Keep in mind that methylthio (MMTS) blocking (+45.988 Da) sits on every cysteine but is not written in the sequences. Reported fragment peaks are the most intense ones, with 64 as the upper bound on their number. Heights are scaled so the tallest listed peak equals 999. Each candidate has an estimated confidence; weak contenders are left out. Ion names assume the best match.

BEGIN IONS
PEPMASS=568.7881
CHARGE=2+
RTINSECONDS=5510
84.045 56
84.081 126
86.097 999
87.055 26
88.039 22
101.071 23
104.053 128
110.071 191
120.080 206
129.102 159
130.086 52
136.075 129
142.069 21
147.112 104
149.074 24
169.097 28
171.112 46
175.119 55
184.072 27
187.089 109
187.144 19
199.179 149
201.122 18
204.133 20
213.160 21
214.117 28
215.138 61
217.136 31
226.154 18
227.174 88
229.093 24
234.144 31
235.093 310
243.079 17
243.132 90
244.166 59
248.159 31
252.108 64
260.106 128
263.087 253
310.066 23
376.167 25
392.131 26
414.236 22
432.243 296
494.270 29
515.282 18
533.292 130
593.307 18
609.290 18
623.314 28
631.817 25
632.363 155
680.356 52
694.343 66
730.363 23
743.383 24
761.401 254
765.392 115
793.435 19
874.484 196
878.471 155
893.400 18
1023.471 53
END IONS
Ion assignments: 147.11 (y1 +K) | 234.14 (y2 +S) | 432.24 (y4 +PT) | 533.29 (y5 +T) | 632.36 (y6 +V) | 761.40 (y7 +E) | 874.48 (y8 +I) | 1023.47 (y9 +C) | 263.09 (b2 +LC) | 376.17 (b3 +I) | 129.10 (y1-H2O) | 130.09 (y1-NH3) | 414.24 (y4-H2O) | 515.28 (y5-H2O) | 743.38 (y7-H2O) | 235.09 (a2) | 201.12 (int(VT)) | 215.14 (int(IE-CO)) | 243.13 (int(IE)) | 392.13 (int(CIE)) | 84.05 (Imm-E-H2O) | 84.08 (Imm-K-NH3) | 86.10 (Imm-L/I)
Interpretation: LCIEVTPTSK, probability 99%
Mods: only the fixed ones
Calculated mass: 1135.5617 Da
Precursor error: -0.1 ppm
Share of listed intensity explained: 60%
Bond coverage: 8 of 9
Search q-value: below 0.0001
Taxon: Saccharomyces cerevisiae
Measured neutral mass: 1135.562 Da

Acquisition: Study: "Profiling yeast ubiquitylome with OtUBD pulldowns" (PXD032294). The sample under study is from Saccharomyces cerevisiae. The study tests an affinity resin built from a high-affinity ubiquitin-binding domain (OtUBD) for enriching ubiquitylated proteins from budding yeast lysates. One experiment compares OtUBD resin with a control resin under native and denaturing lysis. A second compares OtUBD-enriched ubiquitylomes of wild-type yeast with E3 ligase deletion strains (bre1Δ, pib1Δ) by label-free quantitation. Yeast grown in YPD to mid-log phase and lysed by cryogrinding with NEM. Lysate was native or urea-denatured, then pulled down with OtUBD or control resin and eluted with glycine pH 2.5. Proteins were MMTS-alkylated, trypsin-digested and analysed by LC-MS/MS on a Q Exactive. Recorded for this sample: material: whole cell lysate, affinity pulldown eluate; medium: YPD; time: mid-exponential phase. Peptides were generated by digestion with trypsin. Spectra were acquired on Q Exactive.